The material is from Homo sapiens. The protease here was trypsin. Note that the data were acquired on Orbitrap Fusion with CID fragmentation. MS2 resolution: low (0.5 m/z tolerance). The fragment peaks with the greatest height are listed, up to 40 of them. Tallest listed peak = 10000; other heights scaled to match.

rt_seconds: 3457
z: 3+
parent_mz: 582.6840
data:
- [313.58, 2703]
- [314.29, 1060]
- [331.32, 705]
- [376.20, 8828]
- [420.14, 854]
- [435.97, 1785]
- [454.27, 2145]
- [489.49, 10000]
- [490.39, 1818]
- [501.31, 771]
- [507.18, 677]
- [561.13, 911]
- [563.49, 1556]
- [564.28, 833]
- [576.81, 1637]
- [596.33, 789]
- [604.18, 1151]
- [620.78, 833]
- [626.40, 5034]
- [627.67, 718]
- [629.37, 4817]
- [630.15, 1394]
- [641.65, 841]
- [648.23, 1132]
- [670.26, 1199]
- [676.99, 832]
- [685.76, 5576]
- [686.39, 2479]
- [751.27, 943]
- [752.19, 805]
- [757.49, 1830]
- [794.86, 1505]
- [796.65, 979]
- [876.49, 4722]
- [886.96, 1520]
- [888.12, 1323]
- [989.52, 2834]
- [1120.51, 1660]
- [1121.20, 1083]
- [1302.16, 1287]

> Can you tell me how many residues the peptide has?
The peptide has 11 residues.

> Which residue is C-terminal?
The residue is lysine (K).

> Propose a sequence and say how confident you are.
[TMT6plex]-TGIFLDLMHLK[TMT6plex]
Confidence: 0.99

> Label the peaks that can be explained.
y_1 376.20; y_2 489.49; y_3 626.40; y_3^2 313.58; y_4 757.49; y_5^2 435.97; b_1 331.32; b_3 501.31; b_4 648.23; b_6 876.49; b_7 989.52; b_8 1120.51; b_8^2 561.13; b_9^2 629.37; b_10^2 685.76; b_10-H2O^2 676.99; parent-H2O^3 576.81; y_2 M+1 490.39

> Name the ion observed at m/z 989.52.
For m/z 989.52, the assignment is b_7: the first 7 residues (TGIFLDL), charge 1+.

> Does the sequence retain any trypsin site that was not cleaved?
Missed sites: 0.

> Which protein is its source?
X-ray repair cross-complementing protein 6 (XRCC6, P12956), residues 196 to 206.

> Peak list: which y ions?
y1, y2, y3, y4 and y5.